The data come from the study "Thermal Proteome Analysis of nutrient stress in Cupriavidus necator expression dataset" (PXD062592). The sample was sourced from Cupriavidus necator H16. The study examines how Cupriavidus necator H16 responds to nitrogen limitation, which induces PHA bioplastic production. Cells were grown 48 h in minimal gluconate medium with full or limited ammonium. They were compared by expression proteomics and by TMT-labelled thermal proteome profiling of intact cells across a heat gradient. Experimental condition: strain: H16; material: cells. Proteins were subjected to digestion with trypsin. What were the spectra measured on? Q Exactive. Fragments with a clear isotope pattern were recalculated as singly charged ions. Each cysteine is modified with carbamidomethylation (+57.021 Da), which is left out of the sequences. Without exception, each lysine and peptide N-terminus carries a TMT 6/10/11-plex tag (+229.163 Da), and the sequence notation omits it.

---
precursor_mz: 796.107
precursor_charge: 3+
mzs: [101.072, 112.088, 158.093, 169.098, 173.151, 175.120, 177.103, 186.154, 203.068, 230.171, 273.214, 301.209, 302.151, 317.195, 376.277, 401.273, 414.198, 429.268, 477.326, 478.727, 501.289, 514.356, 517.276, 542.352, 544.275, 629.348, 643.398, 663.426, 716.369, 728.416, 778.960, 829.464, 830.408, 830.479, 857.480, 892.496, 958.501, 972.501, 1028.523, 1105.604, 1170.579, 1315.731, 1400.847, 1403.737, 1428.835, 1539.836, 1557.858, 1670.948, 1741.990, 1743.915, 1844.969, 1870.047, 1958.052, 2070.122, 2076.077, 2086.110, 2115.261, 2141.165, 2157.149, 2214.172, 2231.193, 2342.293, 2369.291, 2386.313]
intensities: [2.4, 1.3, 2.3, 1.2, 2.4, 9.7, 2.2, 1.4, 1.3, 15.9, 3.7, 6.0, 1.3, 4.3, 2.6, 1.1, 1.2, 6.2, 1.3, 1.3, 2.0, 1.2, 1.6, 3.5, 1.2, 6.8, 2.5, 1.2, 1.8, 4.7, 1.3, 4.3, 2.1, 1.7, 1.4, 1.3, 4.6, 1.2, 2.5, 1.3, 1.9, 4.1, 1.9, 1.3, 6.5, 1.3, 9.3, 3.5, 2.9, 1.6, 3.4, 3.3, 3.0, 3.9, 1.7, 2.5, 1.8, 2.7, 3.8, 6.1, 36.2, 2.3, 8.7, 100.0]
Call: AQLTADEIKQNAQAEAAR (near certain)
Formula: C95[13C]8H174N28[15N]2O34 | Theoretical neutral mass: 2385.3018 Da | Cleavages seen: 15 of 17 | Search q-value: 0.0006 | Species: Cupriavidus necator | Residues whose order the peaks leave open: A5-D6, A14-E15
Peak identities:
  2386.313 parent
  230.171 cleaved tag
  175.120 y1
  1557.858 y12
  1428.835 b9
  429.268 b2
  301.209 b1
  958.501 b7
  829.464 b6
  317.195 y3
  1315.731 y10
  2070.122 b15
  273.214 a1
  1670.948 b11
  542.352 b3
  1844.969 y15
  1870.047 b13
  1958.052 y16
  1741.990 b12
  2141.165 b16
  2086.110 y17
  643.398 b4
  101.072 immonium Q
  158.093 y1-NH3
  830.408 y8
  1400.847 a9
  716.369 y7
  517.276 y5
  1743.915 y14
  1539.836 y12-H2O
  112.088 immonium R-NH3
  778.960 b10++
  514.356 a3
  401.273 a2